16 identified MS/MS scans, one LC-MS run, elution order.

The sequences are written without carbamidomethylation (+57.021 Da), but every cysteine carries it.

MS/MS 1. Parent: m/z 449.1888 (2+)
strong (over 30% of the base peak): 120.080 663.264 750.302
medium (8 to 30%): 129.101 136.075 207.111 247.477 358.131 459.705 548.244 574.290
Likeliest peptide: FSDNGDSR
How sure: probable
Fragment matches:
120.08,imm F
207.11,a2
548.24,y5
663.26,y6
750.30,y7

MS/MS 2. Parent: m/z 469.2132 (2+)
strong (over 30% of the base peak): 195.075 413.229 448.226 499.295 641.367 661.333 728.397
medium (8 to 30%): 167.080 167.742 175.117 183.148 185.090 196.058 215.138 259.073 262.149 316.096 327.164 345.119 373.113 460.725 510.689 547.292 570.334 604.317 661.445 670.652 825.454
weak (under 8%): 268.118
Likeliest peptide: EM[Oxidation]GGVWSR
How sure: secure
Fragment matches:
175.12,y1
259.07,b2-18
262.15,y2
316.10,b3-18
373.11,b4-18
448.23,y3
547.29,y4
604.32,y5
661.33,y6

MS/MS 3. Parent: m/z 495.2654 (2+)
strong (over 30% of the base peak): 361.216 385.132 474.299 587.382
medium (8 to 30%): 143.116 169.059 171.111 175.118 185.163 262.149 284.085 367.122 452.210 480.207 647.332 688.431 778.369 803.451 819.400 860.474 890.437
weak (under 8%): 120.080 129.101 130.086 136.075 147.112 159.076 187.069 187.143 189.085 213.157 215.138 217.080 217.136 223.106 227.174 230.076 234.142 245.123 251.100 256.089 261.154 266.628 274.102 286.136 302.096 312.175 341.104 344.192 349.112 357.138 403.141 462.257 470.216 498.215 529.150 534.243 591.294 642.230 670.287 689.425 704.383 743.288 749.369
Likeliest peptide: EGDTILVSR
How sure: secure
Fragment matches:
159.08,a2
169.06,b2-18
175.12,y1
185.16,LV-28 internal
187.07,b2
187.14,TI-28 internal
189.09,DT-28 internal
213.16,LV internal
215.14,TI internal
217.08,DT internal
227.17,IL internal
245.12,y2-17
262.15,y2
274.10,a3
284.09,b3-18
302.10,b3
344.19,y3-17
361.22,y3
385.13,b4-18
403.14,b4
474.30,y4
498.22,b5-18
587.38,y5
688.43,y6
803.45,y7
860.47,y8

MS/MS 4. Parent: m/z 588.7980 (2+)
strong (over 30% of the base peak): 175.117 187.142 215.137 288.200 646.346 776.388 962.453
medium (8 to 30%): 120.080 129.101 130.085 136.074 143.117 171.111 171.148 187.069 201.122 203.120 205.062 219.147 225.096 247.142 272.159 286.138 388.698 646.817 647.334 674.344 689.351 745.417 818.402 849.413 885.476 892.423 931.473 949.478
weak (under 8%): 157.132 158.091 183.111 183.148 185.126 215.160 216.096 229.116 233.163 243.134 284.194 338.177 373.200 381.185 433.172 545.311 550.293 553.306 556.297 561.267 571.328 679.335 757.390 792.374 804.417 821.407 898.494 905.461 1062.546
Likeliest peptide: TLGEPEEFVR
How sure: secure
Fragment matches:
120.08,imm F
143.12,LG-28 internal
158.09,y1-17
171.11,LG internal
175.12,y1
187.07,GE internal
187.14,a2
215.14,b2
219.15,FV-28 internal
247.14,FV internal
272.16,b3
388.70,y6(2+)
550.29,y4
679.34,y5
776.39,y6
962.45,y8

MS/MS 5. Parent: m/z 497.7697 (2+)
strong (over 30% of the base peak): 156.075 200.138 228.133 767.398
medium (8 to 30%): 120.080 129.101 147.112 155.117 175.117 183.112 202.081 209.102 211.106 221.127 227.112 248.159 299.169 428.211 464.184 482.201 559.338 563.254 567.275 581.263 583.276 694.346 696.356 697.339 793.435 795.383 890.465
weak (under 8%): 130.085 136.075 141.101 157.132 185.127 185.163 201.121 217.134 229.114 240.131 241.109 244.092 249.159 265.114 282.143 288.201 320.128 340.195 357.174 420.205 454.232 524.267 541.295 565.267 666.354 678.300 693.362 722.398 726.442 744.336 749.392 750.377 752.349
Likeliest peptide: NLALENIAH
How sure: secure
Fragment matches:
156.08,y1
157.13,LA-28 internal
185.13,LA internal
200.14,a2
209.10,y2-18
211.11,b2-17
227.11,y2
228.13,b2
244.09,EN internal
282.14,b3-17
299.17,b3
340.20,y3
357.17,LEN internal
428.21,ALEN internal
454.23,y4
524.27,b5-17
541.30,b5
565.27,y5-18
583.28,y5
696.36,y6
749.39,y7-18
750.38,y7-17
767.40,y7

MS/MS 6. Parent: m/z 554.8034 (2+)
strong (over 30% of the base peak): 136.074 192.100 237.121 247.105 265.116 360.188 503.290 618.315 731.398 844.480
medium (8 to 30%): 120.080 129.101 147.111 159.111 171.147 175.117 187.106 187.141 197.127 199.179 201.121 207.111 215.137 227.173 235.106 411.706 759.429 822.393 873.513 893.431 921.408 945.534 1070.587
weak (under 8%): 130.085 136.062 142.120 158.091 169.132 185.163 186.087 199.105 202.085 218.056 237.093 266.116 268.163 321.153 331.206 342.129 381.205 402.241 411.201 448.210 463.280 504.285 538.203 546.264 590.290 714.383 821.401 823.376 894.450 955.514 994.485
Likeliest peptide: YTLIDTAGVR
How sure: secure
Fragment matches:
136.07,imm Y
158.09,y1-17
175.12,y1
187.14,TL-28 internal
197.13,TL-18 internal
199.18,LI-28 internal
215.14,TL internal
227.17,LI internal
237.12,a2
247.11,b2-18
265.12,b2
331.21,y3
360.19,b3-18
402.24,y4
503.29,y5
618.32,y6
731.40,y7
844.48,y8
945.53,y9

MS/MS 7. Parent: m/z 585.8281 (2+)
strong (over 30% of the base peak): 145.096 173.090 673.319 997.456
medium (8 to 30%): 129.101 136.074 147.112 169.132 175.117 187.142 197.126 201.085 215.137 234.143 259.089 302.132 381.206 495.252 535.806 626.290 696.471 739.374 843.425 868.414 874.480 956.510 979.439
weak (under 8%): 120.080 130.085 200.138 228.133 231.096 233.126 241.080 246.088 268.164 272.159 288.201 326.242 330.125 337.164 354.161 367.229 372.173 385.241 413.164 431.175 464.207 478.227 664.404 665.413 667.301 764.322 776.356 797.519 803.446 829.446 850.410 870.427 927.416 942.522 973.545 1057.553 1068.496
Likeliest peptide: ITIGLPAENSR
How sure: secure
Fragment matches:
175.12,y1
187.14,a2
197.13,b2-18
215.14,b2
337.16,y6(2+)
367.23,b4-18
385.24,b4
673.32,y6
843.43,y8
956.51,y9
1057.55,y10

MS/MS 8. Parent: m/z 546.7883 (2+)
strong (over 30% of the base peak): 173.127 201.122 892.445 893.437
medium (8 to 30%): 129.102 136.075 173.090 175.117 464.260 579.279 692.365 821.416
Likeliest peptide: TVAELDAAFR
How sure: secure
Fragment matches:
173.13,a2
175.12,y1
201.12,b2
464.26,y4
579.28,y5
692.37,y6
821.42,y7
892.45,y8

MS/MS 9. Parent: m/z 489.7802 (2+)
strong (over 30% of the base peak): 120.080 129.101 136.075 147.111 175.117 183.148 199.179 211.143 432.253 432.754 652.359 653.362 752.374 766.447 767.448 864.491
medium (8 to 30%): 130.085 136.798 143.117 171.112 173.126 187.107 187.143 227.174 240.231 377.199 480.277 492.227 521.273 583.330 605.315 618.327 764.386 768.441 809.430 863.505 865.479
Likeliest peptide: IIFLDTEK
How sure: secure
Fragment matches:
120.08,imm F
129.10,y1-18
130.09,y1-17
147.11,y1
199.18,a2
227.17,b2
377.20,y3
492.23,y4
605.32,y5
752.37,y6
865.48,y7

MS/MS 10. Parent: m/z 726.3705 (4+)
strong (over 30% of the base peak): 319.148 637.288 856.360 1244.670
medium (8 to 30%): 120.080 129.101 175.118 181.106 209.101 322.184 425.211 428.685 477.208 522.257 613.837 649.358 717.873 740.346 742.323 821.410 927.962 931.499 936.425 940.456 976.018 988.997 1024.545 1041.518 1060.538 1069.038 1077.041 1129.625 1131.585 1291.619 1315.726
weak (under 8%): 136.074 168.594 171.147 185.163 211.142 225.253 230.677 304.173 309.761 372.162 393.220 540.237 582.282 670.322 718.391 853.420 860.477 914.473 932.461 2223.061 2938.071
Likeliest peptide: YAHQGGQNPPLIVIHGNALDAVPDSYR
How sure: probable
Fragment matches:
136.07,imm Y
175.12,y1
319.15,y5(2+)
372.16,b3
425.21,y3
428.69,b8(2+)
477.21,b9(2+)
540.24,y4
582.28,b11(2+)
637.29,y5
742.32,b7
856.36,b8

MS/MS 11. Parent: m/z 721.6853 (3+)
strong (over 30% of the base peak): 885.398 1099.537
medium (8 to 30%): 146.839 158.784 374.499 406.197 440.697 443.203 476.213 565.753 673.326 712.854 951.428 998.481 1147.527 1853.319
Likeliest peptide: VHTEANNNALTLPDYFTSR
How sure: probable
Fragment matches:
440.70,b8(2+)
443.20,y7(2+)
476.21,b9(2+)
673.33,y5
885.40,y7
951.43,b9
998.48,y8
1099.54,y9
1147.53,b11-18

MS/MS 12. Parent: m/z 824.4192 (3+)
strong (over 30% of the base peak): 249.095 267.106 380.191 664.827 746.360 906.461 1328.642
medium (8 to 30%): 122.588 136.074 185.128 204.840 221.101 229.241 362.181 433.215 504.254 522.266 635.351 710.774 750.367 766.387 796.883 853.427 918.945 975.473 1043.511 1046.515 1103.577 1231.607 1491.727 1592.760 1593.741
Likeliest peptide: EHLAALMITYPSTHGVFEEGIR
How sure: secure
Fragment matches:
136.07,imm Y
185.13,LA internal
249.10,b2-18
267.11,b2
362.18,b3-18
380.19,b3
433.22,b4-18
504.25,b5-18
522.27,b5
635.35,b6
664.83,y12(2+)
746.36,y13(2+)
750.37,y6
766.39,b7
796.88,y14(2+)
853.43,y15(2+)
906.46,y8
918.95,y16(2+)
975.47,y17(2+)
1043.51,y9
1046.52,y19(2+)
1231.61,y11
1328.64,y12
1491.73,y13
1592.76,y14

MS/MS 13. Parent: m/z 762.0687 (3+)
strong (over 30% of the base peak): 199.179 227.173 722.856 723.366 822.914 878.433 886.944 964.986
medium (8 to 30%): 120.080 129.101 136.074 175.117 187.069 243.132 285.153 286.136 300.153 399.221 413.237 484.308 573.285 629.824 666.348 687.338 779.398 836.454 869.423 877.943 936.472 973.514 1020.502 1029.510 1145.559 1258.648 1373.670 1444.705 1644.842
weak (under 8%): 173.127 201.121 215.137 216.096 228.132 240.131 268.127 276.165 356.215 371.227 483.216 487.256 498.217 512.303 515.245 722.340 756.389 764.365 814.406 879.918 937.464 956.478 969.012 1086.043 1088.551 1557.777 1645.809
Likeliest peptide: LLEGVQSLADLGDHLGGGLYTR
How sure: secure
Fragment matches:
136.07,imm Y
173.13,SL-28 internal
175.12,y1
187.07,EG internal
199.18,a2
201.12,SL internal
215.14,LE-28 internal
216.10,QS internal
227.17,b2
228.13,VQ internal
243.13,LE internal
268.13,EGV-18 internal
276.17,y2
285.15,GVQ internal
286.14,EGV internal
300.15,LEG internal
356.22,b3
399.22,LEGV internal
413.24,b4
484.31,a5
487.26,y9(2+)
512.30,b5
573.29,y11(2+)
629.82,y12(2+)
666.35,y6
687.34,y13(2+)
722.86,y14(2+)
723.37,y7
756.39,prec-17(3+)
779.40,y15(2+)
814.41,y16-17(2+)
822.91,y16(2+)
836.45,y8
877.94,y17-18(2+)
878.43,y17-17(2+)
886.94,y17(2+)
936.47,y18(2+)
956.48,y9-17
964.99,y19(2+)
973.51,y9
1020.50,y20-18(2+)
1029.51,y20(2+)
1086.04,y21(2+)
1088.55,y10
1145.56,y11
1258.65,y12
1373.67,y13
1444.71,y14
1557.78,y15

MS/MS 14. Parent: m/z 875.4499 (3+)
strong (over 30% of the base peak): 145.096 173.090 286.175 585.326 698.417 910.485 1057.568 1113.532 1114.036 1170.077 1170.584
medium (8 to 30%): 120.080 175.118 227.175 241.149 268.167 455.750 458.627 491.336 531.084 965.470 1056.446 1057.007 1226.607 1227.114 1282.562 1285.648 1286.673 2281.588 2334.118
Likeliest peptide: TAILNNLEFDHADIFPDLPAIER
How sure: probable
Fragment matches:
120.08,imm F
145.10,a2
173.09,b2
175.12,y1
227.18,IL internal
268.17,b3-18
286.18,b3
455.75,y8(2+)
585.33,y5
698.42,y6
910.49,y8
1057.57,y9
1113.53,y19(2+)
1114.04,y19(2+) isotope
1170.08,y20(2+)
1170.58,y20(2+) isotope
1226.61,y21(2+)
1227.11,y21(2+) isotope
1285.65,y11

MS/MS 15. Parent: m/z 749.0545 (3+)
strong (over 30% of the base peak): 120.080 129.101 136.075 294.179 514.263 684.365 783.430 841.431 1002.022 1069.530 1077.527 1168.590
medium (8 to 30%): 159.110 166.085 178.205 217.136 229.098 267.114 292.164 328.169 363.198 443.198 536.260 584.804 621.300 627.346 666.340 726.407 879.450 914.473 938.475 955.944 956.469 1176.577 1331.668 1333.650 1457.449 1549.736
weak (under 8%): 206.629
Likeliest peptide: AKVNVDVDPMVYMVGIGYKF
How sure: secure
Fragment matches:
120.08,imm F
136.08,imm Y
166.09,y1
229.10,PM internal
292.16,YK internal
294.18,y2
328.17,PMV internal
514.26,y4
584.80,b11(2+)
627.35,b6
666.34,b12(2+)
684.37,y6
726.41,b7
783.43,y7
841.43,b8
914.47,y8
938.48,b9
1069.53,b10
1077.53,y9
1168.59,b11
1331.67,b12

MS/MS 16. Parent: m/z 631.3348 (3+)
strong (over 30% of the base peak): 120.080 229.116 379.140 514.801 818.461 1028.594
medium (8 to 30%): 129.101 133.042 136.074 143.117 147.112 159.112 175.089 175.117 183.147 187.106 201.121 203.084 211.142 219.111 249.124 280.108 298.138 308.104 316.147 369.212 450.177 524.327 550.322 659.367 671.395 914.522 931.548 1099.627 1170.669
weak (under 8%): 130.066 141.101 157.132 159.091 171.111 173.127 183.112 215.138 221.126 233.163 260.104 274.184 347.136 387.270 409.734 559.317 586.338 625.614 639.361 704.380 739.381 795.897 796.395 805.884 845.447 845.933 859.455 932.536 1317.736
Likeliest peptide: LDSVCFAAPIFFHLVR
How sure: secure
Fragment matches:
120.08,imm F
133.04,imm C(cam)
159.11,SV-28 internal
175.12,y1
183.15,PI-28 internal
187.11,SV internal
201.12,a2
211.14,PI internal
219.11,FA internal
229.12,b2
260.10,VC internal
274.18,y2
280.11,CF-28 internal
298.14,b3-18
308.10,CF internal
316.15,b3
347.14,SVC internal
379.14,CFA internal
387.27,y3
409.73,y6(2+)
450.18,CFAA internal
514.80,y8(2+)
524.33,y4
550.32,y9(2+)
659.37,y11(2+)
671.40,y5
739.38,y12(2+)
818.46,y6
914.52,y7-17
931.55,y7
1028.59,y8
1099.63,y9
1170.67,y10
1317.74,y11

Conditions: Cleaved with trypsin. Run on Orbitrap Exploris 480, fragmented with HCD.